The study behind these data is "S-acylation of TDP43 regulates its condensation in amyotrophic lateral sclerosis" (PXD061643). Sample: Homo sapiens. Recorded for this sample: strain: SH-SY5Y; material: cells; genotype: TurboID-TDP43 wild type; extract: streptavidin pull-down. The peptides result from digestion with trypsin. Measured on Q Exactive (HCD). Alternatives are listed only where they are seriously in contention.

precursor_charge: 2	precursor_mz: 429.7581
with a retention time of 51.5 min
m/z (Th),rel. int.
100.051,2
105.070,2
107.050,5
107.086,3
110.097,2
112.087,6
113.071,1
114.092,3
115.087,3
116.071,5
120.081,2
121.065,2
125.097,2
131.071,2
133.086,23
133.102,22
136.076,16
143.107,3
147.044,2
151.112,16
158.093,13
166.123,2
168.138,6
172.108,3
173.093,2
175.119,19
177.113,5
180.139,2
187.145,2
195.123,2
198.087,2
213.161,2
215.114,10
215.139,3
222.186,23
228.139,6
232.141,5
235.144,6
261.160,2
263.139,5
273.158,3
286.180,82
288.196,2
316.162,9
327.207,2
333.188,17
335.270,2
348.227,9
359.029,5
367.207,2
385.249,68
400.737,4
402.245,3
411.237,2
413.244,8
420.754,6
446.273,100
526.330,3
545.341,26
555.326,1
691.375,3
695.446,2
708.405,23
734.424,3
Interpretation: LEAVLASR
Estimated confidence: likely
Precursor neutral mass: 857.502 Da
Explained peaks:
  112.087 immonium R-NH3
  158.093 y1-NH3
  175.119 y1
  213.161 internal-VL
  215.139 a2
  316.162 y3-NH3
  333.188 y3
  413.244 b4
  420.754 precursor-H2O++
  446.273 y4
  526.330 b5
  545.341 y5